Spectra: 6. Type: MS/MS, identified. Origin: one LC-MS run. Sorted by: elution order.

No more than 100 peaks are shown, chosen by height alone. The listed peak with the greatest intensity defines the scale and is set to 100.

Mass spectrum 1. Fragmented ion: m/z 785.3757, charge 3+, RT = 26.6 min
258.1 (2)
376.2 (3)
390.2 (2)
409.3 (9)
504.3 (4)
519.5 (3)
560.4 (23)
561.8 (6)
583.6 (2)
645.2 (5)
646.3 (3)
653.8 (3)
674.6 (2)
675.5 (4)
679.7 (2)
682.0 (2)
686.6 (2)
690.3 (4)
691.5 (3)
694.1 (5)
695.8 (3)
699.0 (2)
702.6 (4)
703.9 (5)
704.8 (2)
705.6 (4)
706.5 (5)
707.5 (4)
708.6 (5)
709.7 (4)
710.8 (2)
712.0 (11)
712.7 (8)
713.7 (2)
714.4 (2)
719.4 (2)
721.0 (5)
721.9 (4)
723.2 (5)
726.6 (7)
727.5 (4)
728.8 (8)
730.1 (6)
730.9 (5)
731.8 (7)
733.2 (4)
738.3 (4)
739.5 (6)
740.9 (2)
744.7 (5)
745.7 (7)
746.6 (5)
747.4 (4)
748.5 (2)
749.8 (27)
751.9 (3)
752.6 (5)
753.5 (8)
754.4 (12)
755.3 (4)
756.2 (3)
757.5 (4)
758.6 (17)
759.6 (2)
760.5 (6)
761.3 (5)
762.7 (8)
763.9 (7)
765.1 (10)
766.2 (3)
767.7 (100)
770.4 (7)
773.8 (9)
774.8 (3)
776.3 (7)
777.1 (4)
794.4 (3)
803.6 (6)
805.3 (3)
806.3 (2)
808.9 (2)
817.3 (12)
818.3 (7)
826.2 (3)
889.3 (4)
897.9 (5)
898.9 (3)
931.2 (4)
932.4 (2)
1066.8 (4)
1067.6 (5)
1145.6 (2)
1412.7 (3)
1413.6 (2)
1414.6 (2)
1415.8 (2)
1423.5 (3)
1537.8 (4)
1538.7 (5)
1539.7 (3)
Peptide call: [+229.1629]-TTSNATSNC[+57.0215]QENPC[+57.0215]PSK[+229.1629]
Reliability: 0.90
Ions assigned: 376.2: y1; 409.3: y5^2; 560.4: y3; 731.8: y10^2; 805.3: b6; 806.3: b6 M+1; 817.3: y5; 818.3: y5 M+1; 1423.5: b11; 1537.8: b12; 1538.7: b12 M+1

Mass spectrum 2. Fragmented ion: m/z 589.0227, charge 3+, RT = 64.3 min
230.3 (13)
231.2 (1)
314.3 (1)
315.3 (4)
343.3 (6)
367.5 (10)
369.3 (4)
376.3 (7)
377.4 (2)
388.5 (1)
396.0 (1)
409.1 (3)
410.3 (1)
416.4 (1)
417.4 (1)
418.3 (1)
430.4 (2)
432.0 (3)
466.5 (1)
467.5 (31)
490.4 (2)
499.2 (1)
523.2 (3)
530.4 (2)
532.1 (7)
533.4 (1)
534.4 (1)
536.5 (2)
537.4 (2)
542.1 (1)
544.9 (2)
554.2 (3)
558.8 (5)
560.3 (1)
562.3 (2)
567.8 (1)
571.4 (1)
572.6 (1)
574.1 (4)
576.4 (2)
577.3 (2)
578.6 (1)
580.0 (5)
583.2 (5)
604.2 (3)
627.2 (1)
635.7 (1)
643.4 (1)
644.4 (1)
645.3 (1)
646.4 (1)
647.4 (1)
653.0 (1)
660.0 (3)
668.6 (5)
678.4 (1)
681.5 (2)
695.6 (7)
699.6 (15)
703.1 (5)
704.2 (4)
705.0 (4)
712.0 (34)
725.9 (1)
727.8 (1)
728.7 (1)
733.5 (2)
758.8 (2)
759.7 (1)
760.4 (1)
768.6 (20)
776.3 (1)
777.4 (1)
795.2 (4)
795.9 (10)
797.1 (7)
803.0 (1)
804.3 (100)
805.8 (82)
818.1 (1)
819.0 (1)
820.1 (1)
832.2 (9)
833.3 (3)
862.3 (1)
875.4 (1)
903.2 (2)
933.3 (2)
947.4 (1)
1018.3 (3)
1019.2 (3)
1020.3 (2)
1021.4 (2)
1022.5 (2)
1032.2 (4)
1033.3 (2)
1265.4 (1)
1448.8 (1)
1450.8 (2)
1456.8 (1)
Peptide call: [+229.1629]-ISC[+57.0215]LEAEK[+229.1629]K[+229.1629]
Reliability: 0.99
Ions assigned: 367.5: y2^2; 376.3: y1; 377.4: y1 M+1; 430.4: b2; 432.0: y3^2; 467.5: y4^2; 532.1: y5^2; 562.3: a3; 583.2: precursor-H2O^3; 668.6: y7^2; 695.6: b8^2; 712.0: y8^2; 733.5: y2; 832.2: b5; 833.3: b5 M+1

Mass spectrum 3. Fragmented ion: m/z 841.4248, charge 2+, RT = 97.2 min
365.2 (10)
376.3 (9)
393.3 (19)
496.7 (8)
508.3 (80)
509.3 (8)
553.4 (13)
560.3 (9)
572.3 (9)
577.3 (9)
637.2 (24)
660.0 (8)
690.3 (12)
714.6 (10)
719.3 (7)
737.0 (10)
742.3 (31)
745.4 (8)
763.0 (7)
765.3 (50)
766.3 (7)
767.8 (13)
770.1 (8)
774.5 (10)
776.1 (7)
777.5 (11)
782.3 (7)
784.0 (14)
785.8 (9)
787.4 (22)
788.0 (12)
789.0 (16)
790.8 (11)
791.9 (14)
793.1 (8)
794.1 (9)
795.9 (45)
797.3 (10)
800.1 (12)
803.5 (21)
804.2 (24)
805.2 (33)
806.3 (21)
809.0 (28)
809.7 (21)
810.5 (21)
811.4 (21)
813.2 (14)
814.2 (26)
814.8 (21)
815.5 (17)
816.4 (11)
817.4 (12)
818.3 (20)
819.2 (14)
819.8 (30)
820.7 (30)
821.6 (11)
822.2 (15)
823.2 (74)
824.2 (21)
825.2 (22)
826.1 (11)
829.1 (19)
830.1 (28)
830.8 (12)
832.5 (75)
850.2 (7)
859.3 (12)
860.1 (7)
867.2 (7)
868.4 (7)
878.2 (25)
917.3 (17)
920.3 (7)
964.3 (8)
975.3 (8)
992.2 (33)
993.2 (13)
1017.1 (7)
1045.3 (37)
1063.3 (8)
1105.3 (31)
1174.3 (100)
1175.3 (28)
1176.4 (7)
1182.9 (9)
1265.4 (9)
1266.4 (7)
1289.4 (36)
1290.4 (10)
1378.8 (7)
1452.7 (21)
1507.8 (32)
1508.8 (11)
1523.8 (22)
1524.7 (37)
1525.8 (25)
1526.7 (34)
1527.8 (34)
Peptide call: [+229.1629]-YDEQLNLC[+57.0215]LER
Reliability: 0.99
Ions assigned: 508.3: b2; 509.3: b2 M+1; 577.3: y4; 637.2: b3; 690.3: y5; 765.3: b4; 766.3: b4 M+1; 804.2: y6; 832.5: precursor-H2O^2; 850.2: a5; 878.2: b5; 917.3: y7; 975.3: b6-NH3; 992.2: b6; 993.2: b6 M+1; 1045.3: y8; 1105.3: b7; 1174.3: y9; 1175.3: y9 M+1; 1265.4: b8; 1266.4: b8 M+1; 1289.4: y10; 1290.4: y10 M+1

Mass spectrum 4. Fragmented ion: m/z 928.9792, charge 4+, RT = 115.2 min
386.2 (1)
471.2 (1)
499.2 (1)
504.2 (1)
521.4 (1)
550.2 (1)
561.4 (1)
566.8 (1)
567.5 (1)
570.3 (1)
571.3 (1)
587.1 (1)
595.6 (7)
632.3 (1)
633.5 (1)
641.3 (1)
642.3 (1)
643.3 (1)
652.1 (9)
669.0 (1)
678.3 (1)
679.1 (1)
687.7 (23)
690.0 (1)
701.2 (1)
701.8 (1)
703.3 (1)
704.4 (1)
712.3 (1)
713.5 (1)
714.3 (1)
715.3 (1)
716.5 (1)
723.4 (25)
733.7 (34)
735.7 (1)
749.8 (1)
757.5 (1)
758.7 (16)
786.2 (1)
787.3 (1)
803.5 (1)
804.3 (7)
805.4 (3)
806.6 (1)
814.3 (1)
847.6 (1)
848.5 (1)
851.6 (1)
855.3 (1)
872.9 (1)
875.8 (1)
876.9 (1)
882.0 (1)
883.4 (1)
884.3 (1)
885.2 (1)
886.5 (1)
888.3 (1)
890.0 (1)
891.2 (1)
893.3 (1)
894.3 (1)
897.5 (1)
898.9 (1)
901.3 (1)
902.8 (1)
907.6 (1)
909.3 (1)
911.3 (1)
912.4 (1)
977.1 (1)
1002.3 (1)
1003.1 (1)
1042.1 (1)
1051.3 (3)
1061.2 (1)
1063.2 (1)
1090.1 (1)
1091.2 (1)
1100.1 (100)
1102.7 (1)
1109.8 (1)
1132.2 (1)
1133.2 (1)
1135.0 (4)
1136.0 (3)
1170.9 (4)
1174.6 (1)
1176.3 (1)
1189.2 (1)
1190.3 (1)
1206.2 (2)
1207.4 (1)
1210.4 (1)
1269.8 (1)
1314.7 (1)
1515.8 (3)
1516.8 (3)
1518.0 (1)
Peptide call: [+229.1629]-TTEATAPC[+57.0215]AGLAAAPPPPDGGPGLLSEGQASRPAAAR
Reliability: 0.90
Ions assigned: 595.6: b10^2; 652.1: b11^2; 687.7: b12^2; 723.4: b13^2; 733.7: y23^3; 758.7: b14^2; 804.3: b6; 805.4: b6 M+1; 1051.3: y22^2; 1100.1: y23^2; 1170.9: y25^2; 1515.8: b14

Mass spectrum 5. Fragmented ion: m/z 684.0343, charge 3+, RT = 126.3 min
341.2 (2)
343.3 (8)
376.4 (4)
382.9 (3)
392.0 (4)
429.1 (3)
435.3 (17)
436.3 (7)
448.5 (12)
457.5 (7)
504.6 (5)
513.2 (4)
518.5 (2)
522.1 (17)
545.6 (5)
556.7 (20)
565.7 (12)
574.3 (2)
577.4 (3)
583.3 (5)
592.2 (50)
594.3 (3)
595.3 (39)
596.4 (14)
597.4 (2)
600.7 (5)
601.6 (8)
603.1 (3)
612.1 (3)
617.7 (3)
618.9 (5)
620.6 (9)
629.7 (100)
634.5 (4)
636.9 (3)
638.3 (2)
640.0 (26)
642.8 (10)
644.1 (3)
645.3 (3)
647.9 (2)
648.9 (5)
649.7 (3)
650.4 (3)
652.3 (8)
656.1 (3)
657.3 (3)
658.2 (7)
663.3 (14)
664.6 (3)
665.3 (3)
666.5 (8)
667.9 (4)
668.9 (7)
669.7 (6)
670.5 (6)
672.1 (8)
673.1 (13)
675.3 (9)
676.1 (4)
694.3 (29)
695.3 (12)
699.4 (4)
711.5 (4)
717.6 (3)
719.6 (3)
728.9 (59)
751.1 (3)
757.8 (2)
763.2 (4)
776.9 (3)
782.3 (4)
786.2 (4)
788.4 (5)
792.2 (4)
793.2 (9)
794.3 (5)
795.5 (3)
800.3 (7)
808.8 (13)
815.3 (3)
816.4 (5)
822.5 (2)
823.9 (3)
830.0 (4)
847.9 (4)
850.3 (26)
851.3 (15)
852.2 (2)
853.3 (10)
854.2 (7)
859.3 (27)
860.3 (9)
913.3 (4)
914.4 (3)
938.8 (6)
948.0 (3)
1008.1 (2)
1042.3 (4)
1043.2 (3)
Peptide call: [+229.1629]-LPTGTTLESAGVVC[+57.0215]PYR
Reliability: 0.99
Ions assigned: 343.3: b1; 435.3: y3; 522.1: b8^2; 565.7: b9^2; 592.2: b10-H2O^2; 595.3: y4; 596.4: y4 M+1; 620.6: b11-H2O^2; 629.7: b11^2; 694.3: y5; 695.3: y5 M+1; 699.4: b5; 728.9: b13^2; 793.2: y6; 794.3: y6 M+1; 808.8: b14^2; 850.3: y7; 851.3: y7 M+1

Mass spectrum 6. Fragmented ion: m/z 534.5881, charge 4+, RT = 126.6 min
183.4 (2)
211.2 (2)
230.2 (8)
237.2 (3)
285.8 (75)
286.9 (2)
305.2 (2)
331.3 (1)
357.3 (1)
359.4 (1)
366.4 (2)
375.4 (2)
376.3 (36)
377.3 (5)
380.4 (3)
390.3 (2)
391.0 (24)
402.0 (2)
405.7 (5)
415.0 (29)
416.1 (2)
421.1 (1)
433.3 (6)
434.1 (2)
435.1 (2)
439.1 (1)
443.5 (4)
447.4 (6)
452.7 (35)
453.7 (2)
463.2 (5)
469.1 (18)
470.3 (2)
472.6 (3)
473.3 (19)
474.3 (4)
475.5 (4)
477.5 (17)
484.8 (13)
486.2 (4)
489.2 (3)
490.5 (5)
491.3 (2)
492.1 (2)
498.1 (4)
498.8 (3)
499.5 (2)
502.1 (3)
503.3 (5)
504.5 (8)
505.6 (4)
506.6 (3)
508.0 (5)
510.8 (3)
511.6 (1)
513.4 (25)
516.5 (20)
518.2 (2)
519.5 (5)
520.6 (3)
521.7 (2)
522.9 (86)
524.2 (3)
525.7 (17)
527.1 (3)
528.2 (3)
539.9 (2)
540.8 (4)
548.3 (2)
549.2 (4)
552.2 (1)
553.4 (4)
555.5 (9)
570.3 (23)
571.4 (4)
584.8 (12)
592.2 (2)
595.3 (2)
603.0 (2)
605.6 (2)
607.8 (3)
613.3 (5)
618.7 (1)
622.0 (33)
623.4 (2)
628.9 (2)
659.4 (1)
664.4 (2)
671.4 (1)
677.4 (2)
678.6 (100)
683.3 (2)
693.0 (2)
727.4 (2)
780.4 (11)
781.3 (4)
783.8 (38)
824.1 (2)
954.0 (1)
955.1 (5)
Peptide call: [+229.1629]-NK[+229.1629]YQIHIPLPPK[+229.1629]
Reliability: 0.99
Ions assigned: 285.8: y3^2; 376.3: y1; 377.3: y1 M+1; 391.0: y5^2; 415.0: b6^3; 447.4: y6^2; 452.7: b7^3; 473.3: y2; 474.3: y2 M+1; 522.9: b9^3; 570.3: y3; 571.4: y3 M+1; 622.0: b6^2; 678.6: b7^2; 780.4: y5; 781.3: y5 M+1; 783.8: b9^2

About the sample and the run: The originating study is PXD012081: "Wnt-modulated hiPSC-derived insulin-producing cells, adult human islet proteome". The sample is from Homo sapiens. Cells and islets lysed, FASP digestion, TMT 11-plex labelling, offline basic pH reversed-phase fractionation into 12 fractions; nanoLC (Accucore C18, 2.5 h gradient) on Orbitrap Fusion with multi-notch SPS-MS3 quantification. Sample details: run type: fraction series; material: hiPSC-derived pancreatic endocrine cells and adult pancreatic islets (mixed in TMT pool); extract: basic pH reversed-phase peptide fraction. The protease used was trypsin. The peptide ions were fragmented by CID; the mass spectrometer was Orbitrap Fusion. MS2 resolution: low (0.5 m/z tolerance).